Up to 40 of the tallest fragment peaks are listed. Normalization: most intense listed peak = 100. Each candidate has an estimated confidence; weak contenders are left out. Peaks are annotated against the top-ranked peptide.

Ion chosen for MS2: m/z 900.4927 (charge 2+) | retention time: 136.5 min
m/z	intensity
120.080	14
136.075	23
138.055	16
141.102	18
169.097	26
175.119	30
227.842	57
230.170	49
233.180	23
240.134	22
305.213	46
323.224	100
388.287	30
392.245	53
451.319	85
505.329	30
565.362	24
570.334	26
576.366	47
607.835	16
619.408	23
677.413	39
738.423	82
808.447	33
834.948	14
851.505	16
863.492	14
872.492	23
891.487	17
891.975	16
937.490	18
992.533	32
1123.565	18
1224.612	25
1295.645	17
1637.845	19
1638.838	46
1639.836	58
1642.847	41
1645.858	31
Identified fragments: 451.319: y(1); 565.362: y(2); 808.447: y(4); 937.490: y(5); 1123.565: y(6); 1224.612: y(7); 1295.645: y(8); 392.245: b(1); 505.329: b(2); 576.366: b(3); 677.413: b(4); 863.492: b(5); 992.533: b(6); 891.487: parent-H2O²⁺; 891.975: parent-NH3²⁺; 305.213: whole tag
Peptide call: [TMTpro]-SLATWENENK[TMTpro] (99%)
PTMs: a TMTpro tag on the N-terminus and a TMTpro tag on K10 | Chemical formula: C67[13C]14H128N16[15N]4O25 | Precursor error: -0.1 ppm | Intensity explained: 39% | Bond coverage: 8 of 9 | Protein match: Cellular retinoic acid-binding protein 1 (CRABP1, P29762)

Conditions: Sample source (organism): Homo sapiens. The sample: method: TMTpro 18-plex, Orbitrap HCD MS2. The enzyme used for digestion was trypsin. Which fragmentation method? HCD.